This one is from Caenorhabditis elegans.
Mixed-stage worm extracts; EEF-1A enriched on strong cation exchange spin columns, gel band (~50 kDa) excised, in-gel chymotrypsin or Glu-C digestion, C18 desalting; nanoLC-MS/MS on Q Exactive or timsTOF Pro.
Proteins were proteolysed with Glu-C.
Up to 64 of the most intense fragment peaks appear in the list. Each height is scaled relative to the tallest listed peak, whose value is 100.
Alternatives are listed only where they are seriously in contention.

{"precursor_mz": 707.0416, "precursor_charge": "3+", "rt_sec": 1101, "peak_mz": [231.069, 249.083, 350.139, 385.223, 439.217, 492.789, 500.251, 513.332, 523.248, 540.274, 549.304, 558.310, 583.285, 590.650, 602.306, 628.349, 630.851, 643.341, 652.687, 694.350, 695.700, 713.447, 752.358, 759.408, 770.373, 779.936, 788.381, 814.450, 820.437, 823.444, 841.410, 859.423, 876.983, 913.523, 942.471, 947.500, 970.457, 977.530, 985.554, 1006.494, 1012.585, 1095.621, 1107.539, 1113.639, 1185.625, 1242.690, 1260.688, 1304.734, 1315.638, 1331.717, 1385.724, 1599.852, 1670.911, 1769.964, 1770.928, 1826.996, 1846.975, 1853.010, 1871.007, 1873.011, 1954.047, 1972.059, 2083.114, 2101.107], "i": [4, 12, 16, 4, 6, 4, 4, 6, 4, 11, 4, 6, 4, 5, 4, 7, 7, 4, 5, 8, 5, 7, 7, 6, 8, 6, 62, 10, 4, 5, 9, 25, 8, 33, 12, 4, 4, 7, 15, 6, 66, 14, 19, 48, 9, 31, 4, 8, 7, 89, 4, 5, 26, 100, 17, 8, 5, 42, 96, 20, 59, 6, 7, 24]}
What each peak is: {"788.381": "y_7", "859.423": "y_8 +A", "1006.494": "y_9 +F", "1107.539": "y_10 +T", "513.332": "b_5", "814.450": "b_8 +PGM(ox)", "913.523": "b_9 +V", "1012.585": "b_10 +V", "1113.639": "b_11 +T", "1260.688": "b_12 +F", "630.851": "b_12^2", "1331.717": "b_13 +A", "1670.911": "b_16 +PQN", "1769.964": "b_17 +V", "1871.007": "b_18 +T", "1972.059": "b_19 +T", "770.373": "y_7-18", "841.410": "y_8-18", "1095.621": "b_11-18", "1242.690": "b_12-18", "876.983": "b_17-17^2", "1853.010": "b_18-18", "1954.047": "b_19-18", "977.530": "b_19-18^2", "500.251": "int PGM(ox)VV"}
Possible sequences:
1. TGIIKPGM(ox)VVTFAPQNVTTE, 95%
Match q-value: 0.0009; Species: Caenorhabditis elegans; Measured neutral mass: 2118.103 Da; Stretches of unproven order: T1-K5, P6-M8, P14-N16